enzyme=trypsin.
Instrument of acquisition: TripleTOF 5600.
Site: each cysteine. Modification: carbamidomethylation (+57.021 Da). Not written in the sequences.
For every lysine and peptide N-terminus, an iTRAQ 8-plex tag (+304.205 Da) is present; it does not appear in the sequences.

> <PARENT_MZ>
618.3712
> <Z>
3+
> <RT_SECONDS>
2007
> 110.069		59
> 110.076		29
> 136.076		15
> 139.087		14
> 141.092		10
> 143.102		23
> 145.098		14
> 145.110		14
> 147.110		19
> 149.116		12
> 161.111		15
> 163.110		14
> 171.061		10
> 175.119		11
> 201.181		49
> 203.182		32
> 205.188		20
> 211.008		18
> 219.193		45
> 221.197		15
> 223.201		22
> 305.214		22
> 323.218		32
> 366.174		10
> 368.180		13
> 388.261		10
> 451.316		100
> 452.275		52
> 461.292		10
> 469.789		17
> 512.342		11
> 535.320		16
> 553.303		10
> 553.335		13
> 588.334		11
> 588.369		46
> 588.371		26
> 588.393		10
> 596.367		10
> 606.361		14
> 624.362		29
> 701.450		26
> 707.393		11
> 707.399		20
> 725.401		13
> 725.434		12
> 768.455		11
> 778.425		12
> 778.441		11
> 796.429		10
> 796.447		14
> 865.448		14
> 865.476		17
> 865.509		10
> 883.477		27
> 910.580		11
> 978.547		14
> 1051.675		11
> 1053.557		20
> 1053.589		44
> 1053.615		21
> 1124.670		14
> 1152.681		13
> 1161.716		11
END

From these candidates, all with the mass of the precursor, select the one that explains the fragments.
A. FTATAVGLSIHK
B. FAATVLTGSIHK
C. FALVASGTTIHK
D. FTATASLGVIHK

Answer: D, FTATASLGVIHK.

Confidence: 99%
Peak labels: 110.069 is immonium H | 451.316 is y1 | 452.275 is b1 | 535.320 is b2-H2O | 553.335 is b2 | 588.371 is y2 | 596.367 is a3 | 606.361 is b3-H2O | 624.362 is b3 | 701.450 is y3 | 707.399 is b4-H2O | 725.401 is b4 | 768.455 is a5 | 778.441 is b5-H2O | 796.447 is b5 | 865.476 is b6-H2O | 883.477 is b6 | 978.547 is b7-H2O | 1053.589 is b8